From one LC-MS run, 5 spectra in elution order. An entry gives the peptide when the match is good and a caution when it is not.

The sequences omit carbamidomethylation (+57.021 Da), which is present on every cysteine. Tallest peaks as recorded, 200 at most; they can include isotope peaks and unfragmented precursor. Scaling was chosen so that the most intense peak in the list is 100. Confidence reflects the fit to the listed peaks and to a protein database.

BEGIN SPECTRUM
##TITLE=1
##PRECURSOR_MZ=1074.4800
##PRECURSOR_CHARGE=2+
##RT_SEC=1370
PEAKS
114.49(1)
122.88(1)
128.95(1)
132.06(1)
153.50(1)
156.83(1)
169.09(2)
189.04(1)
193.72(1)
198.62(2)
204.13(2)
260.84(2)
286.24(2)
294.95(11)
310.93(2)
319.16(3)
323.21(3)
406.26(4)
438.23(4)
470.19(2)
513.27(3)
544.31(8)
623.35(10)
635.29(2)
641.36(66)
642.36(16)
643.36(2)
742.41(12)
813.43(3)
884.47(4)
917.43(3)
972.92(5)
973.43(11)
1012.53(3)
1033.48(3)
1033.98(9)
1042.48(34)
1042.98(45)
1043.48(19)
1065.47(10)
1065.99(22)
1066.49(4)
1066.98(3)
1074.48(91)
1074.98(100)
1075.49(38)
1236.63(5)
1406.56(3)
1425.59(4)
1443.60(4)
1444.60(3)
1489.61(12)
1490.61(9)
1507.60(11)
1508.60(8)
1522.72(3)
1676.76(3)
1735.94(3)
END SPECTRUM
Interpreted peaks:
y2 204.13
y3 319.16
y5 544.31
y6 641.36
y7 742.41
y8 813.43
y9 884.47
y10 1012.53
y12 1236.63
b13 1406.56
b14 1507.60
b18(2+) 972.92
y6-18 623.35
b14-18 1489.61
precursor-64(2+) 1042.48
precursor-18(2+) 1065.47
precursor-17(2+) 1065.99
precursor(2+) 1074.48
internal PPK 323.21
internal PPKD 438.23
y6 M+1 642.36
y6 M+2 643.36
precursor-64(2+) M+1 1042.98
precursor-64(2+) M+2 1043.48
precursor-17(2+) M+1 1066.49
precursor-17(2+) M+2 1066.98
precursor(2+) M+1 1074.98
precursor(2+) M+2 1075.49
b14-18 M+1 1490.61
b14 M+1 1508.60
Proposed sequence: AEDM(+15.99)YSAQSHQAATPPKDGK (confidence 90%)
Elemental formula: C89H138N26O34S
Error: -6.3 ppm
Explained intensity: 86%

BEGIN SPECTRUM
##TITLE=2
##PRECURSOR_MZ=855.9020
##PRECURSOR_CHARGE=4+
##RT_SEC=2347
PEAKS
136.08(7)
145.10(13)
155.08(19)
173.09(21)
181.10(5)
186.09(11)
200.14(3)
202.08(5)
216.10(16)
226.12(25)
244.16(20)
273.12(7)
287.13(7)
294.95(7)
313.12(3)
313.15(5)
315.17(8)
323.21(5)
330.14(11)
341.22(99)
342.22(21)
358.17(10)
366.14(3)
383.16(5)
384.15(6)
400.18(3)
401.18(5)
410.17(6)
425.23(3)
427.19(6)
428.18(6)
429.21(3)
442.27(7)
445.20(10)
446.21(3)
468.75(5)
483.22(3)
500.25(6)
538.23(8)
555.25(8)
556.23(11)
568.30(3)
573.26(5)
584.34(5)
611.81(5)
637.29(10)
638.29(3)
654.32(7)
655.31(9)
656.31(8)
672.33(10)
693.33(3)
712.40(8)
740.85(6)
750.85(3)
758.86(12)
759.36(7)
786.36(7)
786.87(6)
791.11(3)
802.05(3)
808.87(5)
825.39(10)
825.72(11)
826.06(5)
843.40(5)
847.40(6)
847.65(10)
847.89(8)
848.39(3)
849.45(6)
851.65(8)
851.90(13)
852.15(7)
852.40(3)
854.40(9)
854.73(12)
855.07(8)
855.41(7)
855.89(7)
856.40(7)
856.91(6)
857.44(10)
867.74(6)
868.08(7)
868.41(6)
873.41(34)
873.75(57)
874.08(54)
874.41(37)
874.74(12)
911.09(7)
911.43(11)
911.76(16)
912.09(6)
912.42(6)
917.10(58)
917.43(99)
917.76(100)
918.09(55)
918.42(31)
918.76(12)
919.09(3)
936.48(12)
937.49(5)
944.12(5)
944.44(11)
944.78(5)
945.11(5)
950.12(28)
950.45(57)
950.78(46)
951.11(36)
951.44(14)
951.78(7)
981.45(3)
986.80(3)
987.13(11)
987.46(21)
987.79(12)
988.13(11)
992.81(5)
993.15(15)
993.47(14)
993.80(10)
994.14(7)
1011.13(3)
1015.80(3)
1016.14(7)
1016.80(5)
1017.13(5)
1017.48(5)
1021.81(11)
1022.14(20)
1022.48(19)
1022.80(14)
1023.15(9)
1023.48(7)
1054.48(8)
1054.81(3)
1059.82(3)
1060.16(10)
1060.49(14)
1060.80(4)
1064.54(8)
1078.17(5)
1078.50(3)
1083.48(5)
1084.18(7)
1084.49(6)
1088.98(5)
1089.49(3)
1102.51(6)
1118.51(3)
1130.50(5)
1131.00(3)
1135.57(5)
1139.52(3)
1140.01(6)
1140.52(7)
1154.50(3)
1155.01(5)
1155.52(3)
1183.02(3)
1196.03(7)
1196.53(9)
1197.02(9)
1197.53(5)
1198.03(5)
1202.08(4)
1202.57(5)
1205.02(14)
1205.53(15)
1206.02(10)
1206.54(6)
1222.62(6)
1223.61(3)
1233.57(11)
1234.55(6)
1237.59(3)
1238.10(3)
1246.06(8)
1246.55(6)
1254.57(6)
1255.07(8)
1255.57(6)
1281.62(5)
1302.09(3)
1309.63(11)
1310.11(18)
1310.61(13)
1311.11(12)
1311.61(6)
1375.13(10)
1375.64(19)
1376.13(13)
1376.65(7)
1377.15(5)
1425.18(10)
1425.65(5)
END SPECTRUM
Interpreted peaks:
y2 244.16
y3 341.22
y4 442.27
y6 584.34
y7 712.40
y8 849.45
y8(2+) 425.23
y9 936.48
y9(2+) 468.75
y10 1064.54
y11(2+) 568.30
y12 1222.62
y12(2+) 611.81
y13(2+) 693.33
y14(2+) 758.86
y23(2+) 1237.59
y23(3+) 825.39
y25(2+) 1309.63
y25(3+) 873.41
y26(2+) 1375.13
y26(3+) 917.10
y27(3+) 950.12
y28(3+) 992.81
y29(3+) 1021.81
b2 173.09
b4 358.17
b5 445.20
b6 573.26
b7 672.33
b31(3+) 1059.82
y3-18 323.21
b2-18 155.08
b3-18 226.12
b5-18 427.19
b5-17 428.18
b6-18 555.25
b6-17 556.23
b7-18 654.32
b7-17 655.31
b24-17(2+) 1234.55
a2 145.10
precursor-17(4+) 851.65
internal AN 186.09
internal NS 202.08
internal SQ 216.10
internal ANS 273.12
internal TAN 287.13
internal SQV 315.17
internal NSQ 330.14
internal ANSQ 401.18
internal SQVM 446.21
immonium Y 136.08
y3 M+1 342.22
y14(2+) M+1 759.36
y23(3+) M+1 825.72
y23(3+) M+2 826.06
precursor-17(4+) M+1 851.90
precursor-17(4+) M+2 852.15
precursor-17(4+) M+3 852.40
y25(3+) M+1 873.75
y25(3+) M+2 874.08
y25(3+) M+3 874.41
y26(3+) M+1 917.43
y26(3+) M+2 917.76
y26(3+) M+3 918.09
y9 M+1 937.49
y27(3+) M+1 950.45
y27(3+) M+2 950.78
y27(3+) M+3 951.11
y28(3+) M+1 993.15
y28(3+) M+2 993.47
y28(3+) M+3 993.80
y29(3+) M+1 1022.14
y29(3+) M+2 1022.48
b31(3+) M+1 1060.16
b31(3+) M+2 1060.49
y26(2+) M+1 1375.64
Proposed sequence: ATANSQVMGSANSTLRAEDMYSAQSHQAATPPK (confidence 99%)
Elemental formula: C140H226N44O52S2
Error: -1.3 ppm
Explained intensity: 62%

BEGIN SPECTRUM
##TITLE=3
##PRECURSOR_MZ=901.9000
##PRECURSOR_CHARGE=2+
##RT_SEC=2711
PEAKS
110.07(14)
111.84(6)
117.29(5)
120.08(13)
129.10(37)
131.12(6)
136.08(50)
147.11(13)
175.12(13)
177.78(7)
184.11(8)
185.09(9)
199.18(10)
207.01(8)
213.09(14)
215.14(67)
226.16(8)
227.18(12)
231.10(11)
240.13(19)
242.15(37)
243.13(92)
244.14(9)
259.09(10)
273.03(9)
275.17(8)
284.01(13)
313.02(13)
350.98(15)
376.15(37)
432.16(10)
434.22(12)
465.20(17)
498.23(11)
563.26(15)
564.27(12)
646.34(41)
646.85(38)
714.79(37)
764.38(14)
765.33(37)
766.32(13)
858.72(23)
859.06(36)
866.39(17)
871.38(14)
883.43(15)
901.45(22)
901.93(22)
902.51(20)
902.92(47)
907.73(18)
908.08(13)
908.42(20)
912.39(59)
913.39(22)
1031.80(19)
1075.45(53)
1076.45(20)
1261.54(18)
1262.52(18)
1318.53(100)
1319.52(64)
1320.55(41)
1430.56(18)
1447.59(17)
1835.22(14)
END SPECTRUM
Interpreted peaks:
y1 175.12
y3 434.22
y4 563.26
y6 765.33
y7 912.39
y8 1075.45
y10 1261.54
y11 1318.53
y12 1447.59
b2 243.13
y12-17 1430.56
a2 215.14
internal LI-28 199.18
internal LI 227.18
immonium F 120.08
immonium Y 136.08
b2 M+1 244.14
y7 M+1 913.39
Proposed sequence: ELIQ(+0.98)GGEYFSDEQMR (confidence 98%)
Elemental formula: C77H115N19O29S
Error: +1.4 ppm
Explained intensity: 40%

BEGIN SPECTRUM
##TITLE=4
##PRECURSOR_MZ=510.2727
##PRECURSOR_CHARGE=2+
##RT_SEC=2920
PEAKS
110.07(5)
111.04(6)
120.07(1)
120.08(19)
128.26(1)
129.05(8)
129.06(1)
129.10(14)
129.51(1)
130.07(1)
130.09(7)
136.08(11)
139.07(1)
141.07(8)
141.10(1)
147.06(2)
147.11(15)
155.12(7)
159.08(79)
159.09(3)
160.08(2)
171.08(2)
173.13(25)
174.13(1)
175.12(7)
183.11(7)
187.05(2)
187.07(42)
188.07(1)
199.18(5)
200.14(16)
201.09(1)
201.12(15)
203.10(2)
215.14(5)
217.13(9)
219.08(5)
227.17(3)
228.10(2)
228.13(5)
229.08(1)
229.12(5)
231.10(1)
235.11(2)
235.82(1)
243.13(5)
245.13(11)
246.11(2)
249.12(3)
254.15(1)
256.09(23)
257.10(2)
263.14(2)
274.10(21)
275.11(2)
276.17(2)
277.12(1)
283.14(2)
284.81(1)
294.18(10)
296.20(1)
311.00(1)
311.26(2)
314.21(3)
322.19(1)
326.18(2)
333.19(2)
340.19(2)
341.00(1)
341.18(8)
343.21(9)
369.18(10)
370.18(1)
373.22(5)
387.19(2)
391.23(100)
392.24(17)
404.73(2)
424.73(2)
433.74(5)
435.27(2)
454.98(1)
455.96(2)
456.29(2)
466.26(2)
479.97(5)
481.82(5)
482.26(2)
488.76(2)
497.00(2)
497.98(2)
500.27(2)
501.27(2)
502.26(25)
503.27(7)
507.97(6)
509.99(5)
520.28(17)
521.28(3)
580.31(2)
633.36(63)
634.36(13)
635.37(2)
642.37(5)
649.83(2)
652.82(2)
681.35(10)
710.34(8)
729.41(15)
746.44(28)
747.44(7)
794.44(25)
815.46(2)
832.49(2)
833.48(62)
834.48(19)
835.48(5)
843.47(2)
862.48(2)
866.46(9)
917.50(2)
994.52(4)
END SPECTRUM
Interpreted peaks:
y1 147.11
y2 294.18
y3 391.23
y4 520.28
y5 633.36
y6 746.44
y7 833.48
b2 187.07
b3 274.10
b4 387.19
b5 500.27
y1-18 129.10
y1-17 130.09
y2-18 276.17
y3-18 373.22
y4-18 502.26
y7-18 815.46
b3-18 256.09
b4-18 369.18
b5-18 482.26
a2 159.08
a3 246.11
internal SL-28 173.13
internal SL-18 183.11
internal LL-28 199.18
internal SL 201.12
internal LQ(+0.98)-28 215.14
internal PF-28 217.13
internal LL 227.17
internal LQ(+0.98) 243.13
internal PF 245.13
internal SLL-18 296.20
internal SLL 314.21
internal LQ(+0.98)P 340.19
immonium F 120.08
a2 M+1 160.08
internal SL-28 M+1 174.13
b2 M+1 188.07
b3-18 M+1 257.10
b3 M+1 275.11
b4-18 M+1 370.18
y3 M+1 392.24
y4-18 M+1 503.27
y4 M+1 521.28
y5 M+1 634.36
y5 M+2 635.37
y6 M+1 747.44
y7 M+1 834.48
y7 M+2 835.48
Proposed sequence: DASLLQ(+0.98)PFK (confidence 99%)
Elemental formula: C47H74N10O15
Error: -2.6 ppm
Explained intensity: 72%

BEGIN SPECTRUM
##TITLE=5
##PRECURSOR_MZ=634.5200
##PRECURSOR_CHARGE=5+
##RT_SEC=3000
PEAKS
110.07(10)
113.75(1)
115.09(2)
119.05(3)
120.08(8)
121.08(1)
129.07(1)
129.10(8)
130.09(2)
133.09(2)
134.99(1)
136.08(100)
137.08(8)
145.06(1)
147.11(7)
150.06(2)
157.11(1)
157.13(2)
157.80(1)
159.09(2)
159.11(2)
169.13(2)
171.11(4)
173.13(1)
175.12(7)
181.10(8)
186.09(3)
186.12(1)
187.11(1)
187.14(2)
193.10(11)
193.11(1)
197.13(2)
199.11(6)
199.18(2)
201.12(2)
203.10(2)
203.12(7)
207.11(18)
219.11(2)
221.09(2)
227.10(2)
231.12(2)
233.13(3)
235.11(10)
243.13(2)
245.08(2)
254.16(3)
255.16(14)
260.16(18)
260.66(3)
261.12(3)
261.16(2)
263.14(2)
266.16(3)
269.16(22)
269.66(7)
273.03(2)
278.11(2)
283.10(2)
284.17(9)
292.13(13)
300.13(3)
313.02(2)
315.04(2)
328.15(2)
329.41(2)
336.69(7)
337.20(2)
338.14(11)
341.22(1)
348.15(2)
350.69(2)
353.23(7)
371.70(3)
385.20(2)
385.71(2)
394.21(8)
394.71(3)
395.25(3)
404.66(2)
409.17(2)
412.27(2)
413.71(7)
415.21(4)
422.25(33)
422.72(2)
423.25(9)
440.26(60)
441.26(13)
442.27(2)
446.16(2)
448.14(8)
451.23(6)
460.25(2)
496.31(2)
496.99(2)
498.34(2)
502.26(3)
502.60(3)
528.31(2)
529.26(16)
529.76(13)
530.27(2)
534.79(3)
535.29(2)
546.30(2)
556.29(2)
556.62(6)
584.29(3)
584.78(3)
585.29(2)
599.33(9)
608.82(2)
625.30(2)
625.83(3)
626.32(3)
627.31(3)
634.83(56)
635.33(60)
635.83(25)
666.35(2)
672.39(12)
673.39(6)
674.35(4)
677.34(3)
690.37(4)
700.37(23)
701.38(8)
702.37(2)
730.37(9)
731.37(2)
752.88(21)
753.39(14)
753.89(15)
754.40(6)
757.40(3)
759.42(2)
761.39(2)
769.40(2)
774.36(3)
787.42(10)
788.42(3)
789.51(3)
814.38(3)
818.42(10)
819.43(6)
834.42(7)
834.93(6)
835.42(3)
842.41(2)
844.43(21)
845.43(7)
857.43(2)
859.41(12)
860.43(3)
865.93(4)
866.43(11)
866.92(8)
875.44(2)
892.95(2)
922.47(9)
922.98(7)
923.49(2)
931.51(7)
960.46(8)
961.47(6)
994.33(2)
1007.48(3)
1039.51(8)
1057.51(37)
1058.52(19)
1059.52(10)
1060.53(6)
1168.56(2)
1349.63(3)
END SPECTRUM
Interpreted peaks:
y1 147.11
y2 284.17
y3 415.21
y5 599.33
y6 730.37
y7 859.41
y8 960.46
y9 1057.51
y9(2+) 529.26
b2 254.16
b3 353.23
b4 440.26
b5(2+) 269.16
b6 700.37
b6(2+) 350.69
b7 787.42
b7(2+) 394.21
b8 844.43
b8(2+) 422.72
b9 1007.48
y1-18 129.10
y1-17 130.09
y2-18 266.16
y9-18 1039.51
y10-17 1168.56
y10-18(2+) 584.29
y10-17(2+) 584.78
y15-18(2+) 865.93
y15-17(2+) 866.43
y16-18(2+) 922.47
b4-18 422.25
b5-18(2+) 260.16
b7-18 769.40
b7-18(2+) 385.20
b8-18(2+) 413.71
a4 412.27
internal SG 145.06
internal VS-28 159.11
internal PV-28 169.13
internal PT-28 171.11
internal PT-18 181.10
internal GQ 186.09
internal VS 187.11
internal GY-28 193.10
internal PV 197.13
internal PT 199.11
internal GY 221.09
internal PY-28 233.13
internal PY 261.12
internal YN 278.11
internal YQ 292.13
internal NGQ 300.13
internal PTE 328.15
internal SPY 348.15
immonium H 110.07
immonium Y 136.08
immonium Y M+1 137.08
b5-18(2+) M+1 260.66
b5-18(2+) M+2 261.16
b5(2+) M+1 269.66
b7-18(2+) M+1 385.71
b7(2+) M+1 394.71
b4-18 M+1 423.25
b4 M+1 441.26
b4 M+2 442.27
y9(2+) M+1 529.76
b6 M+1 701.38
b6 M+2 702.37
y6 M+1 731.37
b7 M+1 788.42
b8 M+1 845.43
y15-17(2+) M+1 866.92
y16-18(2+) M+1 922.98
y8 M+1 961.47
y9 M+1 1058.52
y9 M+2 1059.52
y9 M+3 1060.53
Proposed sequence: RPVSPYSGYNGQLLTSVYQPTEMALMHK isolated at M+1 (confidence 80%) or RPVSPYSGYN(+0.98)GQLLTSVYQPTEMALMHK (confidence 5%) or RPVSPYSGYNGQLLTSVYQ(+0.98)PTEMALMHK (confidence 5%)

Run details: Sample: Homo sapiens. Digestion of the proteins employed trypsin. How were the ions fragmented? By HCD.